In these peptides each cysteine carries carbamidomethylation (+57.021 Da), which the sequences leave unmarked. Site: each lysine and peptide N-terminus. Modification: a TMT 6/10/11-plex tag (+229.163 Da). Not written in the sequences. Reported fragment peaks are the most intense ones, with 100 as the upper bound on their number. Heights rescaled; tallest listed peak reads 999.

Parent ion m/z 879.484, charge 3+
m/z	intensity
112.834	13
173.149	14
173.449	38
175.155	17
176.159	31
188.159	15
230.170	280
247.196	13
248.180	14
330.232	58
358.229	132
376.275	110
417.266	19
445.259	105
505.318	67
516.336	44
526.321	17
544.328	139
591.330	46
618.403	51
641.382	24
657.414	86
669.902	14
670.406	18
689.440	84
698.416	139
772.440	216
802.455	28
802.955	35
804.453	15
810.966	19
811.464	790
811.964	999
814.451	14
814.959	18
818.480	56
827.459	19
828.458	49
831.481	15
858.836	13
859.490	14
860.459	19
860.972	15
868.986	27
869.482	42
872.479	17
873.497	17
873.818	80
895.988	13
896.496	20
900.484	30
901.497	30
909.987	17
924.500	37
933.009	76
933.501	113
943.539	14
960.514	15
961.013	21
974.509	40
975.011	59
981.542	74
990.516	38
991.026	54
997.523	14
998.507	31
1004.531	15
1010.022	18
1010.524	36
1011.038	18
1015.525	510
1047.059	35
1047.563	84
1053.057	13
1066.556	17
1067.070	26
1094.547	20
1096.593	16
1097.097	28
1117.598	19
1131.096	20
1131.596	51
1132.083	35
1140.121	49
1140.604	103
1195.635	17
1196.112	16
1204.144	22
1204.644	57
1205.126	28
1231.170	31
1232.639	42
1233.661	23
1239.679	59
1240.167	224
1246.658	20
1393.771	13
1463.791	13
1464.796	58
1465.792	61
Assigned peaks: [(376.275, "y1 +K"), (505.318, "y2 +E"), (618.403, "y3 +L"), (689.440, "y4 +A"), (818.480, "y5 +E"), (981.542, "y6 +Y"), (669.902, "y7++ +K"), (698.416, "y8++ +G"), (811.464, "y10++ +PE"), (868.986, "y11++ +D"), (933.009, "y12++ +Q"), (990.516, "y13++ +D"), (1047.059, "y14++ +I"), (1096.593, "y15++ +V"), (1140.121, "y16++ +S"), (358.229, "b1 +Q"), (445.259, "b2 +S"), (544.328, "b3 +V"), (657.414, "b4 +I"), (772.440, "b5 +D"), (1015.525, "b7 +QD"), (828.458, "b11++"), (909.987, "b12++ +Y"), (974.509, "b13++ +E"), (1010.022, "b14++ +A"), (1066.556, "b15++ +L"), (1131.096, "b16++ +E"), (802.455, "y10-H2O++"), (802.955, "y10-NH3++"), (860.459, "y11-NH3++"), (924.500, "y12-NH3++"), (1131.596, "y16-NH3++"), (526.321, "b3-H2O"), (997.523, "b7-H2O"), (998.507, "b7-NH3"), (330.232, "a1"), (417.266, "a2"), (516.336, "a3"), (873.818, "precursor-NH3+++"), (641.382, "PEGK internal"), (230.170, "whole tag"), (670.406, "y7++ M+1"), (811.964, "y10++ M+1"), (869.482, "y11++ M+1"), (975.011, "b13++ M+1"), (991.026, "y13++ M+1"), (1010.524, "b14++ M+1"), (1047.563, "y14++ M+1"), (1097.097, "y15++ M+1")]
Putative IDs:
1. QSVIDQDPEGKYEALEK, 99%
Formula: C108[13C]12H193N24[15N]3O38
Calculated mass: 2635.4313 Da
Explained intensity: 76%
Cleavages seen: 15 of 16
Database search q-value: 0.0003
Residues the ladder does not order: P8-E9

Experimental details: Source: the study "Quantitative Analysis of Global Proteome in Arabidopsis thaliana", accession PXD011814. The sample was sourced from Arabidopsis thaliana. Digestion of the proteins employed trypsin. Fragmentation: HCD; instrument: Q Exactive.